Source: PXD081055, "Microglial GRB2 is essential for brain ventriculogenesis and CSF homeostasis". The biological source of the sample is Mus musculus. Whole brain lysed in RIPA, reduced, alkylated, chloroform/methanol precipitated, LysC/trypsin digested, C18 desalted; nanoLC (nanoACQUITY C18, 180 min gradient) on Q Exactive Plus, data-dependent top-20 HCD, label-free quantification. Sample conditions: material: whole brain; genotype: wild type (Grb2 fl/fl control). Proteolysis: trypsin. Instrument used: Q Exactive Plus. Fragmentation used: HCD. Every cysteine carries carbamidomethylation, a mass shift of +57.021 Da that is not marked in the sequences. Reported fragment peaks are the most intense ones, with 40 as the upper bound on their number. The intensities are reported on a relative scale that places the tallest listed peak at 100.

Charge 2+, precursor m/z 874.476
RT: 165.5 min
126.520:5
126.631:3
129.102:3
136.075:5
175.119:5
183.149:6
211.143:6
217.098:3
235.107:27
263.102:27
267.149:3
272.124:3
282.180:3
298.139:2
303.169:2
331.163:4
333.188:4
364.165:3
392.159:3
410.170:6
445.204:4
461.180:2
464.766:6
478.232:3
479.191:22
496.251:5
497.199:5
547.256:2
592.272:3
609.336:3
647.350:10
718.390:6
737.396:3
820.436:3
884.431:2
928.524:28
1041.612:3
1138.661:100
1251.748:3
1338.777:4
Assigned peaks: y1 +R 175.119; y5 647.350; y6 +A 718.390; y8 +PL 928.524; y8^2 464.766; y9 +L 1041.612; y10 +P 1138.661; y11 +L 1251.748; y12 +S 1338.777; b2 +DF 263.102; b3 +F 410.170; b4 +S 497.199; b3-H2O 392.159; b4-H2O 479.191; b5-H2O 592.272; a2 235.107; LP-CO internal 183.149; LP internal 211.143; PLA internal 282.180; APE internal 298.139
Top hit: DFFSLPLPLAPEFVR, 99%
Modifications: none
Formula: C86H126N18O21
Theoretical neutral mass: 1746.9345 Da
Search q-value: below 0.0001
Protein: BMP/retinoic acid-inducible neural-specific protein 2 (Brinp2, Q6DFY8)
Order taken from the database: D1-F2, P8-L9, P11-V14